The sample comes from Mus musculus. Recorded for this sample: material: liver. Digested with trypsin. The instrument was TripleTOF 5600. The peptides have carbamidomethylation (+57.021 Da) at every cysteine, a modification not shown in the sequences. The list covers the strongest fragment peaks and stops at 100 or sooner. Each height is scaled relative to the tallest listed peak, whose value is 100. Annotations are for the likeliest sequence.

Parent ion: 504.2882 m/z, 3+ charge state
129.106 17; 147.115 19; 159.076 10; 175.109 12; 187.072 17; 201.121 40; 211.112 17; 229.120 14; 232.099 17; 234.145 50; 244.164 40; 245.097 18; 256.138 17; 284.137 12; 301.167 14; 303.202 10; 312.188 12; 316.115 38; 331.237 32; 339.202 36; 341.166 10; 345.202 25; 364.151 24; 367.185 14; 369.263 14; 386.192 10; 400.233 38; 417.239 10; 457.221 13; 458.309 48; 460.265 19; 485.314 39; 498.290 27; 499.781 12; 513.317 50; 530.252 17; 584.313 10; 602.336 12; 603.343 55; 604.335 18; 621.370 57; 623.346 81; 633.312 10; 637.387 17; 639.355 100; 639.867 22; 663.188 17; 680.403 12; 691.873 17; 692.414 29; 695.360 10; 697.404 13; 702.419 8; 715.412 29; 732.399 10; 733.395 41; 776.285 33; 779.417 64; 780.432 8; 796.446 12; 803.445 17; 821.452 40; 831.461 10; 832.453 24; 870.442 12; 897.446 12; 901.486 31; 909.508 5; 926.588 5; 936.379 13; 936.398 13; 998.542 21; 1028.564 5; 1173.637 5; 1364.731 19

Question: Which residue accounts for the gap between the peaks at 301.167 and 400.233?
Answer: The residue mass of valine (V) is 99.068, which matches the gap of 99.066.

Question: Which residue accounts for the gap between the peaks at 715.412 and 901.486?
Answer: The residue mass of tryptophan (W) is 186.079, which matches the gap of 186.074.

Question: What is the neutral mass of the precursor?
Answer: 1509.843 Da; that is (m/z − 1.00728) times 3.

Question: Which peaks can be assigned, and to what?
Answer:
y1+ 147.12
y2+ 234.15
y5+ 602.34
y6+ 715.41
y7+ 901.49
y8+ 998.54
y8++ 499.78
b3+ 301.17
b4+ 400.23
b5+ 513.32
b7+ 796.45
b11++ 639.36
b12+ 1364.73
y5-H2O+ 584.31
y6-H2O+ 697.40
b3-NH3+ 284.14
b7-NH3+ 779.42
p-H2O+++ 498.29

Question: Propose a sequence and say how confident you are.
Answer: RSGVLPWLRPDSK [high]

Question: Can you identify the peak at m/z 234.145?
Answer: m/z 234.145 is assigned as y2+, that is, the last 2 residues (SK), charge 1+.

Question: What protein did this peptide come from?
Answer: S-adenosylmethionine synthase isoform type-1 (Mat1a, Q91X83), residues 170 to 182.